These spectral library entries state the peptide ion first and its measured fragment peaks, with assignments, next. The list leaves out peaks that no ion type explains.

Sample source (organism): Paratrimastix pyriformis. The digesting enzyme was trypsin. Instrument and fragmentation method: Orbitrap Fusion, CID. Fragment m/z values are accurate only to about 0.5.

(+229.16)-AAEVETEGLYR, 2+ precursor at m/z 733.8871
301.2 155 b1
372.2 100 b2
501.3 300 b3
508.3 504 y4
600.4 289 b4
724.9 999 p-H2O²⁺
959.4 324 b7
966.5 350 y8
1129.6 221 b9
1166.7 198 y10
Match confidence: 99%

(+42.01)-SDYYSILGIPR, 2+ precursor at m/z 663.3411
272.2 815 y2
380.3 33 a3
385.3 379 y3
386.1 22 y3 M+1
408.0 116 b3
442.3 932 y4
443.2 24 y4 M+1
555.3 345 y5
556.3 24 y5 M+1
571.2 145 b4
640.3 48 b5-H2O
651.4 35 y6-NH3
654.1 101 p-H2O²⁺
753.2 397 b6-H2O
754.2 27 b6-H2O M+1
755.5 255 y7
771.2 233 b6
884.4 654 b7
885.6 24 b7 M+1
918.5 161 y8
941.4 506 b8
1054.6 999 b9
Match confidence: 99%

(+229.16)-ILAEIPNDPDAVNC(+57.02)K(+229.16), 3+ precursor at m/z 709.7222
325.7 23 y3²⁺
375.3 23 y4²⁺
376.3 86 y1
516.8 341 y7²⁺
536.3 139 y2
539.3 105 b8-H2O²⁺
548.3 51 b8²⁺
574.2 125 y8²⁺
633.4 26 y3-NH3
650.3 569 y3
651.5 49 y3 M+1
654.4 26 b10²⁺
656.4 114 b4
671.1 141 y10-H2O²⁺
679.9 999 y10²⁺
689.9 230 b11²⁺
739.5 230 b12²⁺
749.4 114 y4
750.5 18 y4 M+1
769.5 984 b5
770.6 124 b5 M+1
820.4 47 y5
876.5 99 b14²⁺
980.6 54 b7
1015.5 24 y7-NH3
1032.6 109 y7
1033.6 18 y7 M+1
1095.6 233 b8
1096.5 54 b8 M+1
1378.8 25 b11
Match confidence: 99%

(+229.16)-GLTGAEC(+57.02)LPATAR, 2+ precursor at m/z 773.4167
259.2 40 a1
287.2 199 b1
330.2 39 y3-NH3
372.3 208 a2
400.3 298 b2
473.3 81 a3
498.2 162 y5-NH3
501.3 295 b3
515.3 456 y5
516.1 40 y5 M+1
558.3 209 b4
601.4 72 a5
628.3 143 y6
629.3 220 b5
730.3 67 a6
758.4 487 b6
764.4 685 p-H2O²⁺
788.3 443 y7
789.4 33 y7 M+1
890.5 90 a7
917.4 199 y8
918.5 595 b7
988.5 157 y9
1003.5 136 a8
1013.6 45 b8-H2O
1031.6 999 b8
1045.6 597 y10
1146.7 638 y11
1147.6 67 y11 M+1
1199.8 172 b10
1259.7 162 y12
1300.8 93 b11
1353.8 83 b12-H2O
1371.9 124 b12
Match confidence: 99%

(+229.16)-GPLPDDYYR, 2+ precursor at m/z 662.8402
259.2 22 a1
287.2 86 b1
321.2 51 y2-NH3
469.3 94 a3
497.3 247 b3
501.2 936 y3
502.1 43 y3 M+1
616.2 708 y4
617.1 57 y4 M+1
653.8 104 p-H2O²⁺
709.3 685 b5
710.3 36 b5 M+1
811.3 22 y6-NH3
824.5 999 b6
825.6 79 b6 M+1
828.4 159 y6
987.6 219 b7
1038.6 159 y8
1122.7 34 a8
1150.6 149 b8
Match confidence: 99%